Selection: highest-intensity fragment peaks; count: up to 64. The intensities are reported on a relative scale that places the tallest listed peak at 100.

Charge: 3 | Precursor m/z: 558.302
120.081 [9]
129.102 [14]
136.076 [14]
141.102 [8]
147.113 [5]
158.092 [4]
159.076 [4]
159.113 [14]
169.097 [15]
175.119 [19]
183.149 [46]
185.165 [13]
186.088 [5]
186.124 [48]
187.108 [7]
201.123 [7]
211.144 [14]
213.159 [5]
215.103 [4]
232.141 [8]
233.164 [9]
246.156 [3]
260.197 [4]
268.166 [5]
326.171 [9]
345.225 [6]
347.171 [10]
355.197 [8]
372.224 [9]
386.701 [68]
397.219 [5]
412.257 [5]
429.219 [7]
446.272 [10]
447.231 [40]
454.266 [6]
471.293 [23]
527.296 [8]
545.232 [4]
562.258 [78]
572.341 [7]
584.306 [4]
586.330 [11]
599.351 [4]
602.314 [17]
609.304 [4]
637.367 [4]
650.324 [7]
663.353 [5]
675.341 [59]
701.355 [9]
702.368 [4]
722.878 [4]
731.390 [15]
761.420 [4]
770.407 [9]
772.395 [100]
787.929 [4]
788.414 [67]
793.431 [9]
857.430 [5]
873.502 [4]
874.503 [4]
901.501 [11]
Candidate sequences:
  SVK(cam)VTTDIPLDSNAR (80%)
  (cam)-SVKVTTDIPLDSNAR (5%)
The site of the modification is ambiguous.
Protein: Membrane-associated protease 1 (RIL182_02785, C7GEE9); Species: Roseburia intestinalis; Measured neutral mass: 1671.884 Da
Assignments for the first candidate: y1-NH3 158.092, a2 159.113, b2-H2O 169.097, y1 175.119, int(IP-CO) 183.149, int(NA) 186.088, b2 187.108, int(VT) 201.123, int(IP) 211.144, y2 246.156, int(DIP) 326.171, b3-NH3 355.197, b3 372.224, y7++ 386.701, y4-H2O 429.219, y4 447.231, b4-NH3 454.266, b4 471.293, y5-NH3 545.232, y5 562.258, b5 572.341, y6 675.341, b7-H2O 770.407, y7 772.395, b7 788.414, y14++ 793.431, a8 873.502, a8 isotope 874.503, b8 901.501

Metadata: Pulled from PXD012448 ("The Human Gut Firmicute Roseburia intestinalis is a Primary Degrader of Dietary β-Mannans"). The analysed material came from Roseburia intestinalis L1-82. Conditions of this sample: strain: L1-82; genome: PRJNA30005; medium: YCFA with 0.5% acetylated galactoglucomannan; time: mid-exponential phase. Digestion protease: trypsin. The instrument in this experiment was Q Exactive; ions were fragmented by HCD.